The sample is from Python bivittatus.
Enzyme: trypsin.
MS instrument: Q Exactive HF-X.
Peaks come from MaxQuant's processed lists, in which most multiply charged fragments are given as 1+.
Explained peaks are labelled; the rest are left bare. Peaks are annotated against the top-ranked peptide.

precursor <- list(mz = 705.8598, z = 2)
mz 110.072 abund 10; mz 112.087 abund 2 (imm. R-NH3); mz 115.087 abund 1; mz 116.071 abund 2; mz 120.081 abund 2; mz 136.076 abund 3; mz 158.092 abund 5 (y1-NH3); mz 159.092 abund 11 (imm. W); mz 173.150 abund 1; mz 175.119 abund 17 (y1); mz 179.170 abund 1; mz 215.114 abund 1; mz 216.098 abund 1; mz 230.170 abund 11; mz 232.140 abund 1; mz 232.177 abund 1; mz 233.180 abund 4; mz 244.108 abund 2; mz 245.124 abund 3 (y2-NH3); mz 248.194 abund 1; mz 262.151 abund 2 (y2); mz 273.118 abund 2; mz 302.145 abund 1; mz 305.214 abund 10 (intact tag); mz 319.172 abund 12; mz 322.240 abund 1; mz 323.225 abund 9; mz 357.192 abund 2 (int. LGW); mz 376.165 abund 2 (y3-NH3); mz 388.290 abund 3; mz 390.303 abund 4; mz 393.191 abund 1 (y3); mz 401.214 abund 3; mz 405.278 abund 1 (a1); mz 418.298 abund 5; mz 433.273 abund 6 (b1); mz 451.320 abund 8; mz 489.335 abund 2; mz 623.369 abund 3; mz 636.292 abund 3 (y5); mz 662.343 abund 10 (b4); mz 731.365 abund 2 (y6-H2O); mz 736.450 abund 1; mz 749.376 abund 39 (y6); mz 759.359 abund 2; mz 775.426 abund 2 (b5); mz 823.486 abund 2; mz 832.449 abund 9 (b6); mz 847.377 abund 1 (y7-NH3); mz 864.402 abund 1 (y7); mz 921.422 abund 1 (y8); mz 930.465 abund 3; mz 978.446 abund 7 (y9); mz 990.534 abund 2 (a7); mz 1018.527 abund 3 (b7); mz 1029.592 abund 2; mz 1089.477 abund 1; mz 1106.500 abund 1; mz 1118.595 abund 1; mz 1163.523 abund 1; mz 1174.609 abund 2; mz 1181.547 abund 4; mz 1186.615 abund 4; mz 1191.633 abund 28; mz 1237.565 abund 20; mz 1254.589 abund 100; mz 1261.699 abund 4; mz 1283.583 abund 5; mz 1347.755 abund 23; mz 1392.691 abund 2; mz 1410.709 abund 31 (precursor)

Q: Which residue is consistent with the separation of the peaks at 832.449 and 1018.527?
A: The two peaks differ by 186.078; this matches tryptophan (W), residue mass 186.079.

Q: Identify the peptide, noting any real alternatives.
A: [TMTpro]-QGGDLGWMSR
Confidence: 99%

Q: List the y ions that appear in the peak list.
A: y1, y2, y3, y5, y6, y7, y8 and y9.

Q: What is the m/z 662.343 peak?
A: m/z 662.343 represents b4, namely the first 4 residues (QGGD), charge 1+.